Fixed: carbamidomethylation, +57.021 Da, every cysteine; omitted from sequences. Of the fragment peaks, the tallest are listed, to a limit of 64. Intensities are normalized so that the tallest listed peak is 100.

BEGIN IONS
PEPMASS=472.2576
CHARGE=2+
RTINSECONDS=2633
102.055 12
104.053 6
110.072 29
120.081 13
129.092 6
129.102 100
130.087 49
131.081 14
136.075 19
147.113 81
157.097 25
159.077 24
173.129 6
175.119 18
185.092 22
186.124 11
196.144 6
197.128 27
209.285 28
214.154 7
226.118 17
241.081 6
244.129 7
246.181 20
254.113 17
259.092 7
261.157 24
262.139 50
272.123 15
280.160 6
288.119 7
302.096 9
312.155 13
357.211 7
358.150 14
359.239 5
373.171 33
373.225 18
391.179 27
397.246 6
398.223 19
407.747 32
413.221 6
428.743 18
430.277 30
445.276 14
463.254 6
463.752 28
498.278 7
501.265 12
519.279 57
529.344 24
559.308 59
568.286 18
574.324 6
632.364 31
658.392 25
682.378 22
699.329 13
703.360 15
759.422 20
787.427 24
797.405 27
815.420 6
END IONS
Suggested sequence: [Gln->pyro-Glu]-QSLLKEDK
How sure: 99%
Not ruled out: none close
Formula: C41H70N10O15
Precursor error: -1.7 ppm
Explained intensity: 43%
Stretches of unproven order: Q1-S2
Ion assignments: 102.055 -> immonium E, 129.102 -> y1-H2O, 130.087 -> y1-NH3, 147.113 -> y1, 244.129 -> y2-H2O, 262.139 -> y2, 312.155 -> b3, 373.171 -> y3-H2O, 373.225 -> y6^2, 391.179 -> y3, 463.254 -> parent-H2O^2, 463.752 -> parent-NH3^2, 501.265 -> y4-H2O, 519.279 -> y4, 632.364 -> y5, 682.378 -> b6, 797.405 -> b7
Probably co-isolated: SAEEVAALR/2 at m/z 473.25, with 159.077 -> b2, 175.119 -> y1, 288.119 -> b3, 359.239 -> y3, 430.277 -> y4, 529.344 -> y5, 658.392 -> y6, 787.427 -> y7

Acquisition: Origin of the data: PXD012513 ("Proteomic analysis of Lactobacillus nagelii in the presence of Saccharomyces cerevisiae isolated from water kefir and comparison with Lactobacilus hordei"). Conditions of this sample: organism: Liquorilactobacillus hordei; strain: TMW 1.1822; material: whole culture cells; treatment: none (single culture); time: 10 hour; medium: water kefir medium. The proteins were cleaved with trypsin. Instrument = Q Exactive HF; fragmentation = HCD.